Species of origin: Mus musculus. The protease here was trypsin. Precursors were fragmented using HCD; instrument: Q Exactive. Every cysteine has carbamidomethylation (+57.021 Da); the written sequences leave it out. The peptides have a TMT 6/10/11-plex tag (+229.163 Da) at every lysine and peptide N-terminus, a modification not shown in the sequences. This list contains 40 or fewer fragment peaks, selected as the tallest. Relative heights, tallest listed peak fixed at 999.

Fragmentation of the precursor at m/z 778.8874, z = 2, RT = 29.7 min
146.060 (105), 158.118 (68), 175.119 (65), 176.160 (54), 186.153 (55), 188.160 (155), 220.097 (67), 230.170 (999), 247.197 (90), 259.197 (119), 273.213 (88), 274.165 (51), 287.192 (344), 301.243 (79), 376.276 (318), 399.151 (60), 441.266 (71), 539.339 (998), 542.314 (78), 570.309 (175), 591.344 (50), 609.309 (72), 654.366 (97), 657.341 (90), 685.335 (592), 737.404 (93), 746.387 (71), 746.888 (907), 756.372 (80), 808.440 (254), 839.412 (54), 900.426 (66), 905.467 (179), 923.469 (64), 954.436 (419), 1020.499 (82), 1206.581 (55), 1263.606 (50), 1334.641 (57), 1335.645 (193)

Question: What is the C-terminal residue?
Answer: Lysine [K].

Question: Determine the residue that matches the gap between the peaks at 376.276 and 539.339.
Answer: A residue mass of 163.063, that of tyrosine (Y), matches the observed gap of 163.063.

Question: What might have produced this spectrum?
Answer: GPGEDAM[Oxidation]DYK
Certainty: 0.99

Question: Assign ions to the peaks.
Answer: 376.276 -> y_1, 539.339 -> y_2, 654.366 -> y_3, 287.192 -> b_1, 441.266 -> b_3, 570.309 -> b_4, 685.335 -> b_5, 756.372 -> b_6, 737.404 -> y_4-CH4SO, 808.440 -> y_5-CH4SO, 923.469 -> y_6-CH4SO, 1206.581 -> y_9-CH4SO, 839.412 -> b_7-CH4SO, 954.436 -> b_8-CH4SO, 259.197 -> a_1, 542.314 -> a_4, 657.341 -> a_5, 746.888 -> precursor-CH4SO++, 399.151 -> internal PGED, 230.170 -> whole tag

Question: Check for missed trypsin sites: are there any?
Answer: None present.

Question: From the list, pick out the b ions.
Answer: b1, b3, b4, b5 and b6.

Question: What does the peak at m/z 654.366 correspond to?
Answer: The peak at m/z 654.366 is assigned to y_3, which represents the last 3 residues (DYK), charge 1+.

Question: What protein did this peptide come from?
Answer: RAC-beta serine/threonine-protein kinase (Akt2, Q60823), residues 114 to 123.